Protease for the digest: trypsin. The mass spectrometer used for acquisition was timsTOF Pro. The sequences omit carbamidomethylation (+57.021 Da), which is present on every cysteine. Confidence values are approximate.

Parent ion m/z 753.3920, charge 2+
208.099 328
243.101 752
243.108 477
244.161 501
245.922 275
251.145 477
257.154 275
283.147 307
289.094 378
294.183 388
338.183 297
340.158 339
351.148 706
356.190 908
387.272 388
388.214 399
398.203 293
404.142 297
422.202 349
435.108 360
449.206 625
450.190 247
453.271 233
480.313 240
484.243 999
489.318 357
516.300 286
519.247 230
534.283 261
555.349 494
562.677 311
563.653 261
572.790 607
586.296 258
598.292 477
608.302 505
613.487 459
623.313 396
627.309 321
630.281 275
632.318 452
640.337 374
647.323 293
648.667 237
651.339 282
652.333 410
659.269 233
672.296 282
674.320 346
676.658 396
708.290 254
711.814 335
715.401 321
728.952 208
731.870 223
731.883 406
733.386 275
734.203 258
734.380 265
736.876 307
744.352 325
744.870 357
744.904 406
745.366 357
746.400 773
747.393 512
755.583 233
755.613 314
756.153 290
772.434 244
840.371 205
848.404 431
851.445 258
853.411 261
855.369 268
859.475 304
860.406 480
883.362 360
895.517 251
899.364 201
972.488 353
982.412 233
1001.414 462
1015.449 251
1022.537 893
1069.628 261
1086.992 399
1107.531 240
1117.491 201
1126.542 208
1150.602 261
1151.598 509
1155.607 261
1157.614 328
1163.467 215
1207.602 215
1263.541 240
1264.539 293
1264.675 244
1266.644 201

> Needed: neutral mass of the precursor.
1504.769 Da, obtained as 2 × (m/z − 1.00728).

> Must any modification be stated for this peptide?
None to report.

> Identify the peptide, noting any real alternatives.
* NQLQYLEETLVR (very high, 99%)

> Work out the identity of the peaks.
b4 = 484.243 | b3 = 356.190 | y8 = 1022.537 | y6 = 746.400 | b2 = 243.108 | y3 = 387.272 | precursor-NH3^2 = 744.870 | precursor-NH3^2+i = 745.366 | y7 = 859.475 | b3-H2O = 338.183 | b5 = 647.323 | y2-NH3 = 257.154 | b5-NH3 = 630.281 | y9 = 1150.602

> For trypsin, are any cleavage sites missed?
No site was missed.

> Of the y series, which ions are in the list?
y3, y6, y7, y8 and y9.

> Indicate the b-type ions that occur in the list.
b2, b3, b4 and b5.